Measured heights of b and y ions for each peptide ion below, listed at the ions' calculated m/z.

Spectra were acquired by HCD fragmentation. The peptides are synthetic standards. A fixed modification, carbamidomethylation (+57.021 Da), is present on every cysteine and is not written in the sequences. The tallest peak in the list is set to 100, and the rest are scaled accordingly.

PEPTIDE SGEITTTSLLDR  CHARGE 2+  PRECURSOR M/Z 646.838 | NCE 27
145.061=11 (b2)
175.119=5 (y1)
274.103=74 (b3)
290.146=6 (y2)
387.187=15 (b4)
403.230=8 (y3)
488.235=9 (b5)
510.290=2 (y9²⁺)
516.314=7 (y4)
589.283=2 (b6)
603.346=19 (y5)
704.394=29 (y6)
805.441=49 (y7)
906.489=100 (y8)
1019.573=20 (y9)
1148.616=1 (y10)

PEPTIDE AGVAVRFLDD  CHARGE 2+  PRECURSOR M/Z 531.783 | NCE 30
129.066=7 (b2)
134.045=11 (y1)
228.134=37 (b3)
249.072=32 (y2)
299.171=17 (b4)
362.156=2 (y3)
398.240=2 (b5)
418.219=2 (y7²⁺)
467.753=3 (y8²⁺)
509.224=2 (y4)
554.341=9 (b6)
665.325=25 (y5)
701.409=9 (b7)
764.394=45 (y6)
814.493=22 (b8)
835.431=100 (y7)
929.520=7 (b9)
934.499=7 (y8)
991.521=10 (y9)

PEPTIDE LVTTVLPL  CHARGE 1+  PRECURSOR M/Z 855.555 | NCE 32
213.160=46 (b2)
229.155=81 (y2)
314.207=39 (b3)
342.239=44 (y3)
415.255=100 (b4)
514.324=49 (b5)
627.408=19 (b6)

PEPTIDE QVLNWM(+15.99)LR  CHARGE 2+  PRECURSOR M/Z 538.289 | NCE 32
175.119=44 (y1)
228.134=74 (b2)
288.203=31 (y2)
311.163=4 (y4²⁺)
341.218=7 (b3)
368.184=4 (y5²⁺)
424.726=6 (y6²⁺)
435.238=46 (y3)
621.318=89 (y4)
735.361=90 (y5)
848.445=100 (y6)
947.513=4 (y7)

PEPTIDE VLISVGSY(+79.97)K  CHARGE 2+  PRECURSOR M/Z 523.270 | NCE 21
147.113=7 (y1)
213.160=81 (b2)
326.244=24 (b3)
413.276=9 (b4)
417.194=35 (y7²⁺)
473.736=2 (y8²⁺)
477.174=6 (y3)
512.344=7 (b5)
534.196=58 (y4)
633.264=22 (y5)
720.296=99 (y6)
833.380=100 (y7)
946.465=7 (y8)

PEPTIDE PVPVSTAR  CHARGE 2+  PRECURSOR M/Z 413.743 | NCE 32
175.119=11 (y1)
197.128=20 (b2)
246.156=1 (y2)
315.682=18 (y6²⁺)
347.204=2 (y3)
434.236=38 (y4)
533.304=21 (y5)
630.357=100 (y6)
729.425=2 (y7)

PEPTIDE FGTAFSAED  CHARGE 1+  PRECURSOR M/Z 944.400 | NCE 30
205.097=13 (b2)
263.087=27 (y2)
306.145=100 (b3)
334.124=18 (y3)
377.182=72 (b4)
421.157=13 (y4)
524.250=16 (b5)
568.225=16 (y5)
611.282=10 (b6)
682.320=8 (b7)
811.362=5 (b8)

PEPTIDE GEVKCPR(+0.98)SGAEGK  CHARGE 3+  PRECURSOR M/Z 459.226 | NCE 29
147.113=3 (y1)
187.071=49 (b2)
204.134=25 (y2)
274.637=8 (y6²⁺)
286.140=5 (b3)
333.177=7 (y3)
336.163=1 (b6²⁺)
401.706=4 (y8²⁺)
404.214=8 (y4)
414.235=4 (b4)
461.235=28 (y5)
481.722=5 (y9²⁺)
545.769=12 (y10²⁺)
548.267=100 (y6)
574.265=23 (b5)
595.303=16 (y11²⁺)
802.405=10 (y8)
962.436=6 (y9)

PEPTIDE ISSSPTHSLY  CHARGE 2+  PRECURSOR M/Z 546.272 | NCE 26
182.081=44 (y1)
201.123=58 (b2)
288.155=2 (b3)
295.165=3 (y2)
359.182=10 (y6²⁺)
375.187=4 (b4)
399.193=6 (b8²⁺)
446.214=6 (y8²⁺)
455.735=5 (b9²⁺)
489.730=4 (y9²⁺)
519.256=10 (y4)
620.304=4 (y5)
710.347=16 (b7)
717.357=50 (y6)
797.379=15 (b8)
804.389=22 (y7)
891.421=92 (y8)
910.463=24 (b9)
978.453=100 (y9)

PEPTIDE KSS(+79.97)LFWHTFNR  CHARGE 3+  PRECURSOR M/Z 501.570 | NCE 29
175.119=14 (y1)
216.134=9 (b2)
289.162=6 (y2)
337.672=34 (y5²⁺)
430.712=14 (y6²⁺)
436.230=33 (y3)
483.715=6 (b7²⁺)
504.246=14 (y7²⁺)
537.278=100 (y4)
560.788=7 (y8²⁺)
643.285=5 (b5)
674.337=49 (y5)
860.416=22 (y6)
1007.485=4 (y7)

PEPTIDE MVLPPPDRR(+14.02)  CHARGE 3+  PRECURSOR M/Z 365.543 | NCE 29
173.121=4 (y2²⁺)
189.135=24 (y1)
230.635=1 (y3²⁺)
231.116=22 (b2)
279.161=9 (y4²⁺)
327.688=59 (y5²⁺)
345.236=18 (y2)
376.214=100 (y6²⁺)
432.756=37 (y7²⁺)
482.290=7 (y8²⁺)
557.315=9 (y4)
654.368=18 (y5)
751.421=4 (y6)

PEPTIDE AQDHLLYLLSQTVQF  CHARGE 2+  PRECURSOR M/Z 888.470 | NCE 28
166.086=22 (y1)
294.145=81 (y2)
393.213=12 (y3)
452.189=10 (b4)
477.756=9 (b8²⁺)
494.261=6 (y4)
534.298=15 (b9²⁺)
565.273=33 (b5)
577.814=6 (b10²⁺)
641.843=4 (b11²⁺)
678.357=56 (b6)
692.367=38 (b12²⁺)
709.352=6 (y6)
805.930=7 (b14²⁺)
841.420=67 (b7)
954.504=100 (b8)
1067.588=97 (b9)
1154.620=25 (b10)
1282.679=15 (b11)
1383.727=16 (b12)
1482.795=9 (b13)

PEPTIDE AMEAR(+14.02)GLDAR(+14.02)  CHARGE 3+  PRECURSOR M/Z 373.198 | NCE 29
189.135=31 (y1)
203.085=6 (b2)
260.172=41 (y2)
358.214=2 (y6²⁺)
375.199=6 (y3)
393.733=42 (y7²⁺)
458.254=100 (y8²⁺)
488.283=3 (y4)
523.774=41 (y9²⁺)
545.304=18 (y5)
630.303=2 (b6)

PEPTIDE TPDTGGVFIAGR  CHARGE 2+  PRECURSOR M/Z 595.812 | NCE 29
199.108=28 (b2)
303.178=16 (y3)
314.135=35 (b3)
415.182=18 (b4)
416.262=21 (y4)
545.288=99 (y11²⁺)
563.330=59 (y5)
662.398=18 (y6)
719.420=24 (y7)
776.441=100 (y8)
877.489=42 (y9)
992.516=90 (y10)